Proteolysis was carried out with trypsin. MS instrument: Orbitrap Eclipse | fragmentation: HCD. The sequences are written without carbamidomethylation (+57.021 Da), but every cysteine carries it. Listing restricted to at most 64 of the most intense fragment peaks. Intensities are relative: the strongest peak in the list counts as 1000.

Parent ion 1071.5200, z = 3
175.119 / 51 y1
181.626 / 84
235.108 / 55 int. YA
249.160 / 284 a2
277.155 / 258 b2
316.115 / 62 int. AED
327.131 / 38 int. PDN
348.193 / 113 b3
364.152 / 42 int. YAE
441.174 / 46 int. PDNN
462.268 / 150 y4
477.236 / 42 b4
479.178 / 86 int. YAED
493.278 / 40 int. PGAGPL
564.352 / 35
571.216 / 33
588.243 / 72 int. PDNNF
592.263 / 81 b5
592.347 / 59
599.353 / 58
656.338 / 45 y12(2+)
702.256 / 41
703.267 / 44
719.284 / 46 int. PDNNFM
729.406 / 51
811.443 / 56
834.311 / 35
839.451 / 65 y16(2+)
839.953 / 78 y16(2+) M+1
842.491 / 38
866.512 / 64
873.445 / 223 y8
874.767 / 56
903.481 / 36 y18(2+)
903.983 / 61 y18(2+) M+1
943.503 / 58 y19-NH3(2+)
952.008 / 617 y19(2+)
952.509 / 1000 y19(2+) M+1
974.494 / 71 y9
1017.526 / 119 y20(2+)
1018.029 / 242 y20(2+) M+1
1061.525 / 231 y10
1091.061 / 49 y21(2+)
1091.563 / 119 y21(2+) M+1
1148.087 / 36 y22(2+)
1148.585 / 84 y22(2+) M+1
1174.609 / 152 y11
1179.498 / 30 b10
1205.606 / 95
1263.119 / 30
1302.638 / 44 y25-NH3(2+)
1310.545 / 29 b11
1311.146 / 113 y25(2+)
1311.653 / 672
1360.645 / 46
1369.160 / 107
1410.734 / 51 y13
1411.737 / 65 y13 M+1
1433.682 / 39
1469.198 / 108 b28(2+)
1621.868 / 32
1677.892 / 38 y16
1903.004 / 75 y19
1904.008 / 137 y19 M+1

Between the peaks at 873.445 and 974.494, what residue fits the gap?
Here the gap is 101.049, a match for threonine (T) with its residue mass of 101.048.

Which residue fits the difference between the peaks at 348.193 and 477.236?
Between the peaks lies a gap of 129.043, matching glutamate (E), for which the residue mass is 129.043.

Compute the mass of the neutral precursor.
With 1.00728 as the proton mass, (m/z − 1.00728) × 3 = 3211.538 Da.

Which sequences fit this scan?
IYAEDPDNNFMPGAGPLVHLSTPQADVSTR
ID confidence: high

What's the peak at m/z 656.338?
The annotation at m/z 656.338 is y12(2+), which stands for the last 12 residues (HLSTPQADVSTR), charge 2+.

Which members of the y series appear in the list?
y1, y4, y8, y9, y10, y11, y12, y13, y16, y18, y19, y20, y21, y22 and y25.

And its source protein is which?
Methylcrotonoyl-CoA carboxylase subunit alpha, mitochondrial (Mccc1, A0A9J7F194), residues 382 to 411; it is shared, with other genes numbering 2.

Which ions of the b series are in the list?
b2, b3, b4, b5, b10, b11 and b28.